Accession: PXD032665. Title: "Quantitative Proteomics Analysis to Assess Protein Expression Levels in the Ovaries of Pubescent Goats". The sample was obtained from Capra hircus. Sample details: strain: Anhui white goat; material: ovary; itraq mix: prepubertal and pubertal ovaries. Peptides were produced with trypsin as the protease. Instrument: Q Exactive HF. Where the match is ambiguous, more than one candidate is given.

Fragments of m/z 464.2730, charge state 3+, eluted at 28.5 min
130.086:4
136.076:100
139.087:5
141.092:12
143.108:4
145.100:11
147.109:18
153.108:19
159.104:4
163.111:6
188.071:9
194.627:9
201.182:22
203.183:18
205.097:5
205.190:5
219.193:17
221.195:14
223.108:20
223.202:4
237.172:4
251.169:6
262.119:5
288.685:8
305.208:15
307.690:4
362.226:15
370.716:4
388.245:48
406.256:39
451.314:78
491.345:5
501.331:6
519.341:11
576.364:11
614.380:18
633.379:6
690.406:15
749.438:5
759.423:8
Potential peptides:
* (+304.21)-TLGGGSYK(+304.21), probability 0.99
Explained intensity: 52%
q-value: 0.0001
Neutral mass: 1389.797 Da
Residues whose order the peaks leave open: none
Identified fragments:
130.086:4 [?]
136.076:100 [Imm-Y]
139.087:5 [?]
141.092:12 [?]
143.108:4 [?]
145.100:11 [?]
147.109:18 [?]
153.108:19 [?]
159.104:4 [?]
163.111:6 [?]
188.071:9 [?]
194.627:9 [?]
201.182:22 [?]
203.183:18 [?]
205.097:5 [?]
205.190:5 [?]
219.193:17 [?]
221.195:14 [?]
223.108:20 [?]
223.202:4 [?]
237.172:4 [?]
251.169:6 [?]
262.119:5 [?]
288.685:8 [?]
305.208:15 [intact tag]
307.690:4 [y(2)^2]
362.226:15 [?]
370.716:4 [y(4)-H2O^2]
388.245:48 [?]
406.256:39 [b(1)]
451.314:78 [y(1)]
491.345:5 [a(2)]
501.331:6 [b(2)-H2O]
519.341:11 [b(2)]
576.364:11 [b(3)]
614.380:18 [y(2)]
633.379:6 [b(4)]
690.406:15 [b(5)]
749.438:5 [?]
759.423:8 [b(6)-H2O]